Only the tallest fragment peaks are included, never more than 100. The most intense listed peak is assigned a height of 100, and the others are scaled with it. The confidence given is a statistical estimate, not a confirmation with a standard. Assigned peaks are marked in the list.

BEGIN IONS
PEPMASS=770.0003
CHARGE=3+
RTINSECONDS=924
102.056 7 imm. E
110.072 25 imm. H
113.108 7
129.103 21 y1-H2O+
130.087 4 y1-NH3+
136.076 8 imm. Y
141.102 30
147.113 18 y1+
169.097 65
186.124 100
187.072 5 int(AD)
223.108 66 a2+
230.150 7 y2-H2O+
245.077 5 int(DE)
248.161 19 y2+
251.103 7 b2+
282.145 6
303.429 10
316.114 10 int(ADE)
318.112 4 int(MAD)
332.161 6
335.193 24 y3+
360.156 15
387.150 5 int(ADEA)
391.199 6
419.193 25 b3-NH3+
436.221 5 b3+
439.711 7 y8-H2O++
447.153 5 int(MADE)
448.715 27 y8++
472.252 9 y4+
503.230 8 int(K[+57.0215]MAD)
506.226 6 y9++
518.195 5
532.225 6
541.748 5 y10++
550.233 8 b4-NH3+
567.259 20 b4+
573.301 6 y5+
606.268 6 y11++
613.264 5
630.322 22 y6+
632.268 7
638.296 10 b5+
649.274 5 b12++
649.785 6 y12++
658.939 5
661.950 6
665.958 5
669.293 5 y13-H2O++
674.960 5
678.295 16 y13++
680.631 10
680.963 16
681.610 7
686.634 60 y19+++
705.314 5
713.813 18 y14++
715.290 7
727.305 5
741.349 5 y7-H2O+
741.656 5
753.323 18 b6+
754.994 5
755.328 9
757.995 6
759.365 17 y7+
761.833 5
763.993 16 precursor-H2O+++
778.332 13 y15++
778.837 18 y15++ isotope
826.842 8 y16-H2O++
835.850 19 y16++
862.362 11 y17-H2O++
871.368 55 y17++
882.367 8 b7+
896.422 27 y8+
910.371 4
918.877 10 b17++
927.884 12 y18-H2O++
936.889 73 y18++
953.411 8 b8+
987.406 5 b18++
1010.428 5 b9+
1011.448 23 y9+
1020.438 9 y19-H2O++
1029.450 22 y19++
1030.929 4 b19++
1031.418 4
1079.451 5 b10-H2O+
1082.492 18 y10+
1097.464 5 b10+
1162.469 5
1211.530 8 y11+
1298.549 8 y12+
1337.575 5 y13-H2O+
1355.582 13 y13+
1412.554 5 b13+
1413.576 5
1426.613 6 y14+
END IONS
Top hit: SYK[+57.0215]MADEAGSEADHEGTHSTK
ID confidence: fairly high, 90%
Mods: carbamidomethylation on K3
Theoretical neutral mass: 2306.9710 Da
Precursor mass error: +3.5 ppm
Explained intensity: 72%
Backbone bonds with an ion: 19 of 20
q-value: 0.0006
Source protein: Fibrinogen alpha chain (FGA, P02671)
Position in protein: 600-620
Organism: Homo sapiens
Observed mass: 2306.979 Da
Order not shown by the fragments: S1-Y2

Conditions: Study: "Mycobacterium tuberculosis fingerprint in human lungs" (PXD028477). Organisms in this study: Homo sapiens and Mycobacterium tuberculosis H37Rv. Conditions of this sample: material: exhaled breath condensate; extract: total protein, trypsin digest. Digestion: trypsin. Tandem mass spectra were obtained on Q Exactive HF-X.